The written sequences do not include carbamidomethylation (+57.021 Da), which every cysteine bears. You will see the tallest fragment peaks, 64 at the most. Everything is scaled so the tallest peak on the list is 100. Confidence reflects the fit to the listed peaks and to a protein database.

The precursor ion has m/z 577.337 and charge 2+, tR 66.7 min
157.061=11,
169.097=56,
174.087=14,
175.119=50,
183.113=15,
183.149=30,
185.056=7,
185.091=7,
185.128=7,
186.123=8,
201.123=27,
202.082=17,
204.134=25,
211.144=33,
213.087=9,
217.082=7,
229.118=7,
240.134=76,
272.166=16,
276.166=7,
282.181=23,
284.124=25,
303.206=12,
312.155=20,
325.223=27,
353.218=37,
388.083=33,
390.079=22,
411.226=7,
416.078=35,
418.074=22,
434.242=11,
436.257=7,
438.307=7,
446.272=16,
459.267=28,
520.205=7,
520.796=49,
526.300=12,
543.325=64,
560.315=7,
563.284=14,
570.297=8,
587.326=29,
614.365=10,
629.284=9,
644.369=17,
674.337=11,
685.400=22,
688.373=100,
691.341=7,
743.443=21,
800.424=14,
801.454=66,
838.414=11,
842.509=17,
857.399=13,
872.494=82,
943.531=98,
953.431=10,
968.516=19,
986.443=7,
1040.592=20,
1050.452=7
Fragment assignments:
ion	m/z
y6	688.373
y9	943.531
y8	872.494
internal PAA	240.134
y7	801.454
internal PA	169.097
y1	175.119
y10++	520.796
b4	353.218
b2	211.144
a2	183.149
y5	587.326
y4	459.267
a4	325.223
b3	282.181
y10	1040.592
y5-NH3	570.297
internal AL	185.128
First choice: LPAALTQGVQR 0.99
Mods: none
Theoretical neutral mass: 1152.6615 Da
Bonds covered: 8 of 10
Protein: Exodeoxyribonuclease 7 large subunit (xseA, Q5LTR9)
Species: Ruegeria pomeroyi
Measured neutral mass: 1152.659 Da
Residues the ladder does not order: G8-Q10
Probable second peptide in the scan: NSDFQEMVGK, charge 2, m/z 577.76; its peaks: b2 202.082, y2 204.134, y4 434.242, y5 563.284, y6 691.341, y7 838.414

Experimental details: Species in the dataset: Alteromonas macleodii and Ruegeria pomeroyi DSS-3. Digestion of the proteins employed trypsin. Tandem mass spectra were obtained on Orbitrap Fusion.